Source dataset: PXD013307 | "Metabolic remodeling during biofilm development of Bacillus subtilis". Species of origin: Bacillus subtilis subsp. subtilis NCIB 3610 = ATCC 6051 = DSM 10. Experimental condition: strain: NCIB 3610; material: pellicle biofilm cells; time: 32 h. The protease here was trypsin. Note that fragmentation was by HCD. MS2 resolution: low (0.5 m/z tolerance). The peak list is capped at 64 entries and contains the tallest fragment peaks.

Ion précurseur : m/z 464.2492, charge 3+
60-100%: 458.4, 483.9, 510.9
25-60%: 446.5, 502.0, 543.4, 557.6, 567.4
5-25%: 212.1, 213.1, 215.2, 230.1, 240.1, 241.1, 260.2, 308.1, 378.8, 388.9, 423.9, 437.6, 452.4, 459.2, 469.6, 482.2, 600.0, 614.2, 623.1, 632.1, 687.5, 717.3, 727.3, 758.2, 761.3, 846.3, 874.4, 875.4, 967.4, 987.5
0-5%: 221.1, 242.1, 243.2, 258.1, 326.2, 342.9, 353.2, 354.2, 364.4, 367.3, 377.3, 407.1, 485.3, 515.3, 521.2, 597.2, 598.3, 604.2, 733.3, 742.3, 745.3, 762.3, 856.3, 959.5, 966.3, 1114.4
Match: QEIEDRVNFLK
Match confidence: 99%
Modifications: none
Molecular formula: C61H99N17O20
Calculated monoisotopic mass: 1389.7252 Da
Error: +0.4 ppm
Cleavages seen: 8 of 10
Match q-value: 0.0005
Protein: NH(3)-dependent NAD(+) synthetase (nadE, P08164)
Position in protein: 21-31
Species: Bacillus subtilis
Observed mass: 1389.726 Da
Peak identities: 260.2 [y2] | 407.1 [y3] | 521.2 [y4] | 388.9 [y6^2+] | 446.5 [y7^2+] | 510.9 [y8^2+] | 567.4 [y9^2+] | 632.1 [y10^2+] | 258.1 [b2] | 308.1 [b5^2+] | 243.2 [y2-NH3] | 502.0 [y8-H2O^2+] | 240.1 [b2-H2O] | 241.1 [b2-NH3] | 353.2 [b3-H2O] | 482.2 [b4-H2O] | 483.9 [b8-H2O^2+] | 230.1 [a2] | 614.2 [b10-H2O^2+ or b10-NH3^2+] | 623.1 [b10^2+ or y10-H2O^2+] | 458.4 [p-H2O^3+]